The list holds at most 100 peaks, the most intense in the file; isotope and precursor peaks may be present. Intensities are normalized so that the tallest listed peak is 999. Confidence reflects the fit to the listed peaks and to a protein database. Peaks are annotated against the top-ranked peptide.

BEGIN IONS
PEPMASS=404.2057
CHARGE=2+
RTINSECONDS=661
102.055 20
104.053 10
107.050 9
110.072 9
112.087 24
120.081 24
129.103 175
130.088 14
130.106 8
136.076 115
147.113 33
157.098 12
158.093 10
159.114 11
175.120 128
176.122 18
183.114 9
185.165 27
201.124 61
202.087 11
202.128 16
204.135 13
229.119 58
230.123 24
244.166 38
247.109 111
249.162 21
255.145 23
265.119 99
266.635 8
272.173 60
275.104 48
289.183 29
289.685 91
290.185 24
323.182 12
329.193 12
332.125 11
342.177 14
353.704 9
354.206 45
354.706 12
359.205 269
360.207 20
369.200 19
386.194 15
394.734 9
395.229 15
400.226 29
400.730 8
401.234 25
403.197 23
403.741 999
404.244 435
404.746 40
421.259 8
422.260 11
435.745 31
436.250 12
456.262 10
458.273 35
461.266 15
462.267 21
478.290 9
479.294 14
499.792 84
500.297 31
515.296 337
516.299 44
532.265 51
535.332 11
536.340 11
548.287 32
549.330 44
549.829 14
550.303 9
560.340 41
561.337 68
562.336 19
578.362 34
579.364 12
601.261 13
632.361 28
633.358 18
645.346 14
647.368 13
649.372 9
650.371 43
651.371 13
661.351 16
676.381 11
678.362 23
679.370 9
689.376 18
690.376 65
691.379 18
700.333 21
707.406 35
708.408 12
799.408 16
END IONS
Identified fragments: a1 at 102.055; imm. R-NH3 at 112.087; imm. Y at 136.076; y1-NH3 at 158.093; y1 at 175.120; y1 M+1 at 176.122; y2-NH3 at 255.145; a2 at 265.119; y2 at 272.173; b2-H2O at 275.104; b3-H2O at 332.125; y3-NH3 at 342.177; y3 at 359.205; y3 M+1 at 360.207; y4 at 458.273; y5 at 515.296; y5 M+1 at 516.299; y6 at 678.362; y6 M+1 at 679.370
Proposed sequence: EYGVSPR - 0.99
Modifications: none | Formula: C35H54N10O12 | Monoisotopic mass: 806.3923 Da | Protein's organism: Nitratidesulfovibrio vulgaris

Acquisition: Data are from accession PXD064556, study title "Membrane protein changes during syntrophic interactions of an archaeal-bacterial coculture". The study covers Nitratidesulfovibrio vulgaris str. Hildenborough and Methanococcus maripaludis S2. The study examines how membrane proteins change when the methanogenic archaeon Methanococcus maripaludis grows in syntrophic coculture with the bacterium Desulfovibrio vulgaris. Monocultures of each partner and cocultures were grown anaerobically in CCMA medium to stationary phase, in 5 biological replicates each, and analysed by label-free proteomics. Sample conditions: material: whole cells; medium: CCMA medium, anaerobic, 37 °C; time: stationary phase. The protease used was trypsin. Measured on Orbitrap Exploris 480 (HCD).